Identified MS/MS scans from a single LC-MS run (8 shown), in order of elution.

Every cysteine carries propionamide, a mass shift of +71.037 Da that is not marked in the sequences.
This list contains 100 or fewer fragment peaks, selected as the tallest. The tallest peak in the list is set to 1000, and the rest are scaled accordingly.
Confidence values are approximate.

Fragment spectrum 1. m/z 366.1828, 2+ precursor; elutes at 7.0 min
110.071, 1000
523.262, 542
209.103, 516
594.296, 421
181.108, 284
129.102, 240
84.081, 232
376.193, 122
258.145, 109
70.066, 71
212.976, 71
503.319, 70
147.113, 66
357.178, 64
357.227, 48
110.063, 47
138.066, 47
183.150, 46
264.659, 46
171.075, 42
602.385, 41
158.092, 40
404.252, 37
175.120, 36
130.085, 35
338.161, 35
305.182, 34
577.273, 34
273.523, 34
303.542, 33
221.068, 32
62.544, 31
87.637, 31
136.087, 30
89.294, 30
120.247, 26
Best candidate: HAFSGGR
Probability: 99%
Could also be: nothing close
Mods: none
Precursor error: -0.0 ppm
Bond coverage: 4 of 6
Species: Bos taurus
Fragment assignments: 110.07 [H immonium], 523.26 [y5], 209.10 [b2], 594.30 [y6], 181.11 [a2], 376.19 [y4], 357.18 [parent-H2O++], 158.09 [y1-NH3], 175.12 [y1], 338.16 [b3-H2O], 577.27 [y6-NH3]
Another precursor seems to contribute: KVVVSAK [z=2] - 147.11 [y1], 305.18 [y3], 404.25 [y4], 503.32 [y5], 602.39 [y6]

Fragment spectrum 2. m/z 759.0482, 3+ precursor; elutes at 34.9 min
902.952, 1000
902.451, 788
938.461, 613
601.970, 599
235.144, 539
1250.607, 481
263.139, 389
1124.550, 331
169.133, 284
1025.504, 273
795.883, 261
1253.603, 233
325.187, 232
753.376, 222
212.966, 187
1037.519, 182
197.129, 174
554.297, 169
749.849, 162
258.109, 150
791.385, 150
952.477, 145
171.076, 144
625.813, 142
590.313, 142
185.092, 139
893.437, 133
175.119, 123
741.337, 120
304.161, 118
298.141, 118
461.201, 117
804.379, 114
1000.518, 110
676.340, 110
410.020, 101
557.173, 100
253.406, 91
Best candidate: TSSPVPVQQTPQPHASSLEER
Probability: 90%
Could also be: nothing close
Mods: none
Precursor error: -0.6 ppm
Bond coverage: 9 of 20
Species: Bos taurus
Fragment assignments: 902.95 [y16++ isotope], 902.45 [y16++], 1250.61 [y11], 1025.50 [y9], 795.88 [y14-NH3++], 325.19 [internal-PVQ], 753.38 [parent-NH3+++], 554.30 [internal-PVQQT], 258.11 [b3-H2O], 791.39 [y7], 171.08 [b2-H2O], 625.81 [y11++], 893.44 [y16-H2O++], 175.12 [y1], 304.16 [y2], 804.38 [y14++], 1000.52 [y18++], 676.34 [y12++]

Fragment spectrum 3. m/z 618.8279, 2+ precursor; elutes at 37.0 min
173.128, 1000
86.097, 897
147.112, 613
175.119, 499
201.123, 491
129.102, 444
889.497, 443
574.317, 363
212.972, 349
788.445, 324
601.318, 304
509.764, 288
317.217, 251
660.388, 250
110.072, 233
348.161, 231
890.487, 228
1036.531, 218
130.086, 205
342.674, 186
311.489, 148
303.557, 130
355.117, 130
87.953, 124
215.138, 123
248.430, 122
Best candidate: SLM[Oxidation]TQTLEAVK
Probability: 99%
Could also be: nothing close
Mods: oxidation on M3
Precursor error: -1.5 ppm
Bond coverage: 6 of 10
Species: Bos taurus
Fragment assignments: 173.13 [a2], 86.10 [L/I immonium], 147.11 [y1], 201.12 [b2], 129.10 [y1-H2O], 889.50 [y8], 788.45 [y7], 509.76 [y9-H2O++], 317.22 [y3], 660.39 [y6], 348.16 [b3], 1036.53 [y9], 130.09 [y1-NH3], 215.14 [internal-TL]

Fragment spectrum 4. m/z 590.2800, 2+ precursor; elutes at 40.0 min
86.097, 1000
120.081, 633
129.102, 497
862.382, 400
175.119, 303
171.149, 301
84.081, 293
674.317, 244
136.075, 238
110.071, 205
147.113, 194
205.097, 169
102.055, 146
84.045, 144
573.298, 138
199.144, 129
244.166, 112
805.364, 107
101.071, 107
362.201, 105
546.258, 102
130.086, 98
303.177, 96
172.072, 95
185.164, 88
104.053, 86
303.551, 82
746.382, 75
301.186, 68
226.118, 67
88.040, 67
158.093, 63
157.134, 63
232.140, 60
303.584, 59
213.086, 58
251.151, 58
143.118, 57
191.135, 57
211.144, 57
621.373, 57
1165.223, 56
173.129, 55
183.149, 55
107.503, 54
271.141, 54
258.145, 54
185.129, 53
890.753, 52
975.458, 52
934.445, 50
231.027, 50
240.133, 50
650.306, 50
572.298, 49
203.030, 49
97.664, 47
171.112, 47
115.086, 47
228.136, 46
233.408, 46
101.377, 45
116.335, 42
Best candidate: FGLGMQNEAGR
Probability: 99%
Could also be: nothing close
Mods: none
Precursor error: -4.1 ppm
Bond coverage: 8 of 10
Species: Bos taurus
Fragment assignments: 86.10 [L/I immonium], 120.08 [F immonium], 862.38 [y8], 175.12 [y1], 674.32 [y6], 205.10 [b2], 102.06 [E immonium], 84.05 [E-H2O immonium], 805.36 [y7], 101.07 [Q immonium], 546.26 [y5], 303.18 [y3], 104.05 [M immonium], 158.09 [y1-NH3], 232.14 [y2], 143.12 [internal-GL-CO], 975.46 [y9], 171.11 [internal-GL], 228.14 [internal-GLG]

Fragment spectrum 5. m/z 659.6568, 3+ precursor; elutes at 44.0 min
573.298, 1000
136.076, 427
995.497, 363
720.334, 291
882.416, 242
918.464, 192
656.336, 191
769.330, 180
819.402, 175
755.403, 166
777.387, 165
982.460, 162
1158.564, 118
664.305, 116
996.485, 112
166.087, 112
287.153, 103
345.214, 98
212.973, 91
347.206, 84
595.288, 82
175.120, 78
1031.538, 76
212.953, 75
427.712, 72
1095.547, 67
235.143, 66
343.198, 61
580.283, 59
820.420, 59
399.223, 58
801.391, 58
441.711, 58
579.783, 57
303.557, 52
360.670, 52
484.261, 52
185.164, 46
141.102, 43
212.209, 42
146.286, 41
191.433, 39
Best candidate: VEHTQCILYVM[Oxidation]PETAR
Probability: 99%
Could also be: nothing close
Mods: oxidation on M11
Precursor error: -0.5 ppm
Bond coverage: 9 of 15
Fragment assignments: 573.30 [y5], 136.08 [Y immonium], 995.50 [b8], 720.33 [y6], 882.42 [b7], 918.46 [y8-CH4SO], 656.34 [y6-CH4SO], 769.33 [b6], 819.40 [y7], 755.40 [y7-CH4SO], 982.46 [y8], 1158.56 [b9], 287.15 [y5++], 347.21 [y3], 595.29 [b5], 175.12 [y1], 1095.55 [y9], 580.28 [b9++ isotope], 801.39 [y7-H2O], 441.71 [b7++], 579.78 [b9++], 360.67 [y6++]

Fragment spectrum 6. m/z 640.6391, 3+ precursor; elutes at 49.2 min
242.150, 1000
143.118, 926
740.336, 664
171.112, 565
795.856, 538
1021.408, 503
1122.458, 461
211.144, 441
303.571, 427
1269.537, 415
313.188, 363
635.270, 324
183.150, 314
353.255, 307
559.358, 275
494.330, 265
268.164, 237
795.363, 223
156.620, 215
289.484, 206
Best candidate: GIAAQPLFTGYCEHEGR
Probability: 90%
Could also be: nothing close
Mods: only the fixed ones
Precursor error: -2.1 ppm
Bond coverage: 7 of 16
Species: Bos taurus
Fragment assignments: 242.15 [b3], 143.12 [a2], 740.34 [y12++], 171.11 [b2], 795.86 [y13-NH3++], 1021.41 [y8], 1122.46 [y9], 211.14 [internal-PL], 1269.54 [y10], 313.19 [b4], 635.27 [y10++], 183.15 [internal-PL-CO], 795.36 [y13-H2O++]

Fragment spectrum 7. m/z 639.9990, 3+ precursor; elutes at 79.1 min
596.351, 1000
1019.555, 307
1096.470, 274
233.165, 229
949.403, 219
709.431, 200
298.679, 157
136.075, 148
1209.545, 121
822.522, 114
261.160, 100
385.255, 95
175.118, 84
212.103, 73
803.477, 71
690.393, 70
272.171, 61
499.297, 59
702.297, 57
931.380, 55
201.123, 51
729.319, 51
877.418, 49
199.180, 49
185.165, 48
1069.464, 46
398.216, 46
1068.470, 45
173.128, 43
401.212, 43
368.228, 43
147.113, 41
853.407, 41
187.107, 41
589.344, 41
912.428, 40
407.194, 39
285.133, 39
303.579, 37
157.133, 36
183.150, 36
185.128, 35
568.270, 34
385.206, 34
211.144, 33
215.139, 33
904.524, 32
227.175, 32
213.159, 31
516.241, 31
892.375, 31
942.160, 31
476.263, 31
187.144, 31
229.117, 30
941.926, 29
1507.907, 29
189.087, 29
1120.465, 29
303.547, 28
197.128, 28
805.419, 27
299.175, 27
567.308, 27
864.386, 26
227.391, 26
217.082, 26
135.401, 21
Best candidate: FHISEDYGFLLPNPLR
Probability: 99%
Could also be: nothing close
Mods: none
Precursor error: -1.7 ppm
Bond coverage: 11 of 15
Species: Bos taurus
Fragment assignments: 596.35 [y5], 1096.47 [b9], 233.17 [internal-FL-CO], 949.40 [b8], 709.43 [y6], 298.68 [y5++], 136.08 [Y immonium], 1209.55 [b10], 822.52 [y7], 261.16 [internal-FL], 385.26 [y3], 175.12 [y1], 212.10 [internal-PN], 499.30 [y4], 201.12 [internal-IS], 729.32 [b6], 199.18 [internal-LL-CO], 1069.46 [a9 isotope], 398.22 [b3], 1068.47 [a9], 173.13 [internal-IS-CO], 368.23 [y3-NH3], 285.13 [b2], 183.15 [internal-LP-CO], 211.14 [internal-LP], 227.18 [internal-LL], 892.38 [b7], 189.09 [internal-SE-CO], 864.39 [a7], 217.08 [internal-SE]

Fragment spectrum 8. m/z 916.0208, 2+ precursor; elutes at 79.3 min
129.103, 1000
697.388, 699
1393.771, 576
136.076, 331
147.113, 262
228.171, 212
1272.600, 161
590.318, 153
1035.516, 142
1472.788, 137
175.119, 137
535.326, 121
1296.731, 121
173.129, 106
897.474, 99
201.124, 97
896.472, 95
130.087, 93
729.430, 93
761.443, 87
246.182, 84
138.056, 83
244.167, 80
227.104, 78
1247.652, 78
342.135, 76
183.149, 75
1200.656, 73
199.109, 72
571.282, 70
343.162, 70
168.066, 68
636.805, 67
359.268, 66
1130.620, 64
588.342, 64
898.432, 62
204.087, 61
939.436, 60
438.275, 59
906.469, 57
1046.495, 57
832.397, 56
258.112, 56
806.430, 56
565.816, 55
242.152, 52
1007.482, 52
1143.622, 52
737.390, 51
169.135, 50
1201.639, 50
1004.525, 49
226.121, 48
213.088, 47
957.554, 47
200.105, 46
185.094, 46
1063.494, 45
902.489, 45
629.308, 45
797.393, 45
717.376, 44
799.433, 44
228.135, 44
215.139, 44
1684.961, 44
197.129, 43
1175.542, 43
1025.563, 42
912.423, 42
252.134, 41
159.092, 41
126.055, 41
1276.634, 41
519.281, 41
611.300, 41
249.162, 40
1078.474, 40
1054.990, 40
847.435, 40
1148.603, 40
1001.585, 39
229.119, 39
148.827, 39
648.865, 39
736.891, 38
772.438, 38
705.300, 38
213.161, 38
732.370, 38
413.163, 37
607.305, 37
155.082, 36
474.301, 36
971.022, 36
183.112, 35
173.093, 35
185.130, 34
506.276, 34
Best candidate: [Gln->pyro-Glu]-QVVKPPGLQEAINDLVK
Probability: 99%
Could also be: nothing close
Mods: cyclisation to pyroglutamate on the N-terminus
Precursor error: +1.1 ppm
Bond coverage: 9 of 16
Species: Bos taurus
Fragment assignments: 129.10 [y1-H2O], 697.39 [y13++], 1393.77 [y13], 147.11 [y1], 228.17 [y2-H2O], 1472.79 [b14], 535.33 [b5], 1296.73 [y12], 130.09 [y1-NH3], 761.44 [y14++], 246.18 [y2], 343.16 [internal-IND], 359.27 [y3], 1130.62 [b11], 588.34 [y5], 438.28 [b4], 565.82 [b11++], 737.39 [b14++ isotope], 252.13 [internal-PPG], 648.87 [y12++], 736.89 [b14++], 474.30 [y4], 183.11 [a2], 506.28 [y9-H2O++]

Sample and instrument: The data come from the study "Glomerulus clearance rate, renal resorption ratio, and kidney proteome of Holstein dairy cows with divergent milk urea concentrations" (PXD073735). Sample source (organism): Bos taurus. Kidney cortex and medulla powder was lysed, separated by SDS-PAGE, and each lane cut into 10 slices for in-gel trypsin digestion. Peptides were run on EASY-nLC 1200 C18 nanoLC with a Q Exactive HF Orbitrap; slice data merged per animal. Recorded for this sample: strain: German Holstein; material: kidney cortex and medulla; medium: total mixed ration, 15% crude protein. Digestion enzyme: trypsin. These spectra were measured on Q Exactive HF.